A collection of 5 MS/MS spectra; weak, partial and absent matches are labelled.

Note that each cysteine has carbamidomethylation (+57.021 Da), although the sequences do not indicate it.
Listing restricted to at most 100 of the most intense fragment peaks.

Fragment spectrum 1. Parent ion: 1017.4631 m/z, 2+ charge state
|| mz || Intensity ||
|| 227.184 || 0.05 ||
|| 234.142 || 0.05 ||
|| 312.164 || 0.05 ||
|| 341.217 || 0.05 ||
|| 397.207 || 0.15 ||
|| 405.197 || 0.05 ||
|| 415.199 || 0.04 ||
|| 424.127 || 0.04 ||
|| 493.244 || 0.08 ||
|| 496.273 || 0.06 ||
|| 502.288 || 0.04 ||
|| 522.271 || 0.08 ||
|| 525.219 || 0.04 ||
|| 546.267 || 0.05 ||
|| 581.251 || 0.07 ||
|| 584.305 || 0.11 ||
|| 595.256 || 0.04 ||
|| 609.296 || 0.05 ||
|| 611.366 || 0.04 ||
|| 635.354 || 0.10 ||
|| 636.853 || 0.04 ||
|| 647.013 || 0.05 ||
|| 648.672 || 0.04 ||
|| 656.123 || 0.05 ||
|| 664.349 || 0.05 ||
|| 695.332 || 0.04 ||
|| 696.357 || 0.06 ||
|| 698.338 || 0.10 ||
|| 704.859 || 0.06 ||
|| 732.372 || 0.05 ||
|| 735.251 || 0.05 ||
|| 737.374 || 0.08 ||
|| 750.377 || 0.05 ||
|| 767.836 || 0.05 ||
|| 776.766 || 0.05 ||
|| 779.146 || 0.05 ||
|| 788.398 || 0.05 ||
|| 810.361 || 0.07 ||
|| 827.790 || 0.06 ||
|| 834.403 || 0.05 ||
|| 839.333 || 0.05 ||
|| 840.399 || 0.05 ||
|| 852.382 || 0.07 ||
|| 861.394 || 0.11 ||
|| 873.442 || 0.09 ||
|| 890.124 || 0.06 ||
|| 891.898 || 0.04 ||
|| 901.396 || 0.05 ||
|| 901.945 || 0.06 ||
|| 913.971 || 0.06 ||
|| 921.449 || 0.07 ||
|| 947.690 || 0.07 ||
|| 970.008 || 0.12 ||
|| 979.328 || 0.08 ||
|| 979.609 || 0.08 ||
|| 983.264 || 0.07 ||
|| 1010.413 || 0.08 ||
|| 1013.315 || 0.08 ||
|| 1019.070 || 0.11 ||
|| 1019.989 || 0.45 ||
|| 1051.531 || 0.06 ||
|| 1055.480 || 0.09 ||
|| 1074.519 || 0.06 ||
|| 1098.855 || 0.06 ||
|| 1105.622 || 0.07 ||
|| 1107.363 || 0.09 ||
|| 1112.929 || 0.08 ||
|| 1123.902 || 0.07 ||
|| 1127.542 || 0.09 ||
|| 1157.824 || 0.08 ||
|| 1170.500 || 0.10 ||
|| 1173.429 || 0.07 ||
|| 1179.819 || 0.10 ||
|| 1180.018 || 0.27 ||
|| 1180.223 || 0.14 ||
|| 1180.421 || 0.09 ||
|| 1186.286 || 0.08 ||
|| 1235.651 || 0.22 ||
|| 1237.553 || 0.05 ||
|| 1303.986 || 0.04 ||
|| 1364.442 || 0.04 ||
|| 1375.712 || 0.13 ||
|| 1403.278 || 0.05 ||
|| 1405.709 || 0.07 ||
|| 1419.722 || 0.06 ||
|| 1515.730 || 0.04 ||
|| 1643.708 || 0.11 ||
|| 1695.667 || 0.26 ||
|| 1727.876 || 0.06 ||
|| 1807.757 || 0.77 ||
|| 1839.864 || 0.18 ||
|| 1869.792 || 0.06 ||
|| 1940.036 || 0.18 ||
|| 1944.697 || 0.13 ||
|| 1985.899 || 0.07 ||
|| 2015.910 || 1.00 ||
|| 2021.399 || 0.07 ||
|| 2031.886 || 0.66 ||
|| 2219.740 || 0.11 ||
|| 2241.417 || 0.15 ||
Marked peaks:
- 1807.76: y_15
- 397.21: y_3
- 861.39: y_7
- 698.34: y_6
- 1170.50: y_10
- 1055.48: y_9
- 810.36: b_14-H2O 2+
- 496.27: y_4
- 1869.79: b_16-H2O
- 750.38: b_6
- 839.33: y_14-NH3 2+
- 234.14: y_2
- 767.84: y_13 2+
- 732.37: b_6-H2O
- 891.90: b_15-H2O 2+
Rank 1: IILCYSNN[Deamidated]GHYDSVYSK
Probability correct: 0.98
Monoisotopic mass: 2032.9200 Da | Error: -4.1 ppm | Source protein: UDP-N-acetylglucosamine transferase subunit ALG13 (Alg13, Q9D8C3)

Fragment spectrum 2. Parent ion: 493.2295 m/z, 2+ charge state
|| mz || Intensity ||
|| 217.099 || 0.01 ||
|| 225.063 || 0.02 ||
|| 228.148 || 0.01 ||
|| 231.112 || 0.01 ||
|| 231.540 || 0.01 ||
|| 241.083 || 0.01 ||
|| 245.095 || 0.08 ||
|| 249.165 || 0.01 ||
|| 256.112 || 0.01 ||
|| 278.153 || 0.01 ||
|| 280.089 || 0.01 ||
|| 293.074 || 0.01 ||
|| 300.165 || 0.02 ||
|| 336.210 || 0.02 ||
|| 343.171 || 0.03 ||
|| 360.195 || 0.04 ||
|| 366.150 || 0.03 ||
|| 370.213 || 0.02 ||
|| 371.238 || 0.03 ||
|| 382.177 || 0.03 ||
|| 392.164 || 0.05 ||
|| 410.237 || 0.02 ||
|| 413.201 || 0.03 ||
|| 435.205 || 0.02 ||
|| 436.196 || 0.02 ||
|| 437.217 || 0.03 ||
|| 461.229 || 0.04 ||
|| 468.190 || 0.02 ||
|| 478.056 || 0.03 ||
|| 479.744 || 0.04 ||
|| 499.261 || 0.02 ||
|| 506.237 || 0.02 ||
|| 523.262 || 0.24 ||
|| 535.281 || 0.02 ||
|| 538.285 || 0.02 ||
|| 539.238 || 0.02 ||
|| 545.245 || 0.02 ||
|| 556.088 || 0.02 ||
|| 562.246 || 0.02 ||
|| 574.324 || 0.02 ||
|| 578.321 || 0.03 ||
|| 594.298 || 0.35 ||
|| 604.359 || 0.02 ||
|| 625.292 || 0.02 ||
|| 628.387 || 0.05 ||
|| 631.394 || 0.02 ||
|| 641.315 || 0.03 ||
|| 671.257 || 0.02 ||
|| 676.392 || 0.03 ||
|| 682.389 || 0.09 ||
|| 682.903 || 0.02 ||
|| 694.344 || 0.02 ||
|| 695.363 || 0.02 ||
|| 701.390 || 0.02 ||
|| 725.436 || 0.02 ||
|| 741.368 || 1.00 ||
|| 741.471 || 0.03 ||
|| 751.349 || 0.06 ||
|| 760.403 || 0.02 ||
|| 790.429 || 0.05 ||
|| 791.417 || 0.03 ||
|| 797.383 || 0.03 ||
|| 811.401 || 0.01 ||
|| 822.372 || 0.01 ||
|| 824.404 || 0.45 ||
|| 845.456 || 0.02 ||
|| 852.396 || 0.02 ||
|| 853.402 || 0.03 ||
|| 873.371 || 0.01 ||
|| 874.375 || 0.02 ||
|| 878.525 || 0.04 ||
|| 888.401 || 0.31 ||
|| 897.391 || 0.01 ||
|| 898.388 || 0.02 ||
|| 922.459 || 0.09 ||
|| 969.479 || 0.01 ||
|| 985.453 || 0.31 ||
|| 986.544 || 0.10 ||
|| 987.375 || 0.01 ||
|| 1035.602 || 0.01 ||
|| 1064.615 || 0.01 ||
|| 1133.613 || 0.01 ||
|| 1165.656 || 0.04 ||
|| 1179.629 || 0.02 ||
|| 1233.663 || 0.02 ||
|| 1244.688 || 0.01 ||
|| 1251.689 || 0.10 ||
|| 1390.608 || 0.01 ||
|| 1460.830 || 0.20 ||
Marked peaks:
- 741.37: y_6
- 824.40: y_7-CH4SO
- 594.30: y_5
- 985.45: p
- 888.40: y_7
- 523.26: y_4
- 245.10: b_2
- 392.16: b_3
- 461.23: p-CH4SO 2+
- 360.20: y_3
- 382.18: internal-FAY
- 343.17: y_3-NH3
- 366.15: internal-M[Oxidation]FA
- 506.24: y_4-NH3
- 436.20: y_7-NH3 2+
- 217.10: a_2
Rank 1: PM[Oxidation]FAYANR
Probability correct: 0.99
Monoisotopic mass: 984.4487 Da | Error: -4.3 ppm | Source protein: Non-SMC condensin I complex, subunit G (Ncapg, E9PWG6)

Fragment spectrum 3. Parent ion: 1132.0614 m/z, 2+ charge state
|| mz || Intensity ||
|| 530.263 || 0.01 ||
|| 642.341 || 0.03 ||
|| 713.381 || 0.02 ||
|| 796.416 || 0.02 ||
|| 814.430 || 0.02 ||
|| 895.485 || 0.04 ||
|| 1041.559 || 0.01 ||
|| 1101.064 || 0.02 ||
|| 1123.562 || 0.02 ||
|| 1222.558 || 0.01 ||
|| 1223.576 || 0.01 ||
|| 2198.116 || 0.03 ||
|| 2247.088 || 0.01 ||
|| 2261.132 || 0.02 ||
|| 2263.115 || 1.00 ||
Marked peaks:
- 2263.12: p
- 895.49: b_9-H2O
- 642.34: b_6
- 796.42: b_8-H2O
- 713.38: b_7
- 814.43: b_8
- 1123.56: p-NH3 2+
- 1041.56: b_10
- 1222.56: y_10
Rank 1: ATNIELATVQPGQNFHM[Oxidation]FTK
Probability correct: 0.35
Alternative assignments: ATNIELATVQP[Oxidation]GQNFHMFTK, probability 0.20
These differ only in where the modification sits.

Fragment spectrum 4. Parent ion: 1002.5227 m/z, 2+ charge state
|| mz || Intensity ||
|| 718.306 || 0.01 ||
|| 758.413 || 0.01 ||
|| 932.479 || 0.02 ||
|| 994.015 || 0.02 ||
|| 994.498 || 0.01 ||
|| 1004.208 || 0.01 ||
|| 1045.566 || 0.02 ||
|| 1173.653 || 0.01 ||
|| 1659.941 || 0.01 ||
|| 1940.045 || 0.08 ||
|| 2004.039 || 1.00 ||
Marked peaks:
- 2004.04: p
- 932.48: y_9
- 1045.57: y_10
- 994.02: p-NH3 2+
- 718.31: b_6
- 1173.65: y_11
- 758.41: y_7
- 1659.94: y_15
Rank 1: DNDIM[Oxidation]LIKLSSPATLNSR
Probability correct: 0.90
Monoisotopic mass: 2003.0357 Da | Error: -2.4 ppm | Source protein: Trypsin (P00761)

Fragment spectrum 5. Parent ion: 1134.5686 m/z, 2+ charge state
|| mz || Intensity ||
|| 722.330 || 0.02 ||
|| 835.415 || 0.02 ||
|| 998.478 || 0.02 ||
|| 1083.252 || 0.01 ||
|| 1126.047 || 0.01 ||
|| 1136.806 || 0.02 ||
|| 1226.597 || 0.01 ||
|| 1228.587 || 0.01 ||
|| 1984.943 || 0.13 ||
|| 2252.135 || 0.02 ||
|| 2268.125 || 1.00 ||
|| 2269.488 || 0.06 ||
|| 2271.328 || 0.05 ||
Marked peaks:
- 2268.13: p
- 1984.94: y_19
- 722.33: y_7
- 835.42: y_8
- 998.48: y_9
- 1126.05: p-NH3 2+
Rank 1: LGLPIGQGGFGCIYLADTNSSK
Probability correct: 0.60

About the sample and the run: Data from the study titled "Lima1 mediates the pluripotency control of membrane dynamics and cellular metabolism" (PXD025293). The sample originates from Mus musculus. Proteins were proteolysed with trypsin. Instrument used: timsTOF Pro. Peaks come from MaxQuant's processed lists, in which most multiply charged fragments are given as 1+.